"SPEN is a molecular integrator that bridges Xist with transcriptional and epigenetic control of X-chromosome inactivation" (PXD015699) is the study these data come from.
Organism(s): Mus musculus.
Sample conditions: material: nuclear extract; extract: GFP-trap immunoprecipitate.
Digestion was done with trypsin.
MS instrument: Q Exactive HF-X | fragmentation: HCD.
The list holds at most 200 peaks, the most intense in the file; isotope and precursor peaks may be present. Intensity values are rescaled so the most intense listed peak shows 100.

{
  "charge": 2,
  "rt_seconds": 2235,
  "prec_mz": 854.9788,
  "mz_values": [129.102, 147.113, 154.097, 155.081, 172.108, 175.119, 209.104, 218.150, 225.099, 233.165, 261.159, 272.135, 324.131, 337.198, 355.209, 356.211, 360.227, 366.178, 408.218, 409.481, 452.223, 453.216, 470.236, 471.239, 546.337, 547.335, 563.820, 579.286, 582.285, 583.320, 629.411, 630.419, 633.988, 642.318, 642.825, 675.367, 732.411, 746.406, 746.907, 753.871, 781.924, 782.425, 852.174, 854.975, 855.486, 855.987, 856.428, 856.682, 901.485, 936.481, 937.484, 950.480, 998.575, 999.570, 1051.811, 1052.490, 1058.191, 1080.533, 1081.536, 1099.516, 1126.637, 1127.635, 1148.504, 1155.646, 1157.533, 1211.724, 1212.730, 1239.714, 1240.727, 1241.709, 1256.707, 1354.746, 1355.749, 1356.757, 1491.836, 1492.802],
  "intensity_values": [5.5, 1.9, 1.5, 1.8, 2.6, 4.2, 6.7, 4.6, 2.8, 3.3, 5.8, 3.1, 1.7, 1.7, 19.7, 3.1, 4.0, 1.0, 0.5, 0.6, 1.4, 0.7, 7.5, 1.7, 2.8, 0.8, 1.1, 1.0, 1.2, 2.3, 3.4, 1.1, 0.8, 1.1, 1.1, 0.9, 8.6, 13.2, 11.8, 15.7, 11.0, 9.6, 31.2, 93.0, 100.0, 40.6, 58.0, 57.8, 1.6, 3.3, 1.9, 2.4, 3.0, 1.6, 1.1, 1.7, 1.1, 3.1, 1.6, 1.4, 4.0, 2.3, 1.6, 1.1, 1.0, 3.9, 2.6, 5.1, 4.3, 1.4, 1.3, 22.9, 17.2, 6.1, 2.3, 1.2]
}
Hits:
#1 LFVIRGSPQQIDHAK (very strong)
Mods: none; Elemental formula: C77H125N23O21; Mass error: +0.6 ppm; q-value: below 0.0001; Stretches of unproven order: L1-F2, I4-R5, G6-S7, P8-Q9
Labelled peaks: 147.113 -> y1, 218.150 -> y2, 355.209 -> y3, 470.236 -> y4, 583.320 -> y5, 936.481 -> y8, 1080.533 -> y10, 675.367 -> y12(2+), 261.159 -> b2, 360.227 -> b3, 629.411 -> b5, 998.575 -> b9, 1126.637 -> b10, 563.820 -> b10(2+), 1239.714 -> b11, 1354.746 -> b12, 746.406 -> b13(2+), 781.924 -> b14(2+), 129.102 -> y1-H2O, 337.198 -> y3-H2O, 452.223 -> y4-H2O, 233.165 -> a2, 1211.724 -> a11, 854.975 -> p(2+), 209.104 -> int(HA), 324.131 -> int(DHA), 366.178 -> int(IDH), 582.285 -> int(PQQID), 356.211 -> y3 13C, 471.239 -> y4 13C, 630.419 -> b5 13C, 746.907 -> b13(2+) 13C, 782.425 -> b14(2+) 13C, 937.484 -> y8 13C, 999.570 -> b9 13C, 1081.536 -> y10 13C, 1127.635 -> b10 13C, 1212.730 -> a11 13C, 1240.727 -> b11 13C, 1355.749 -> b12 13C, 1356.757 -> b12 13C2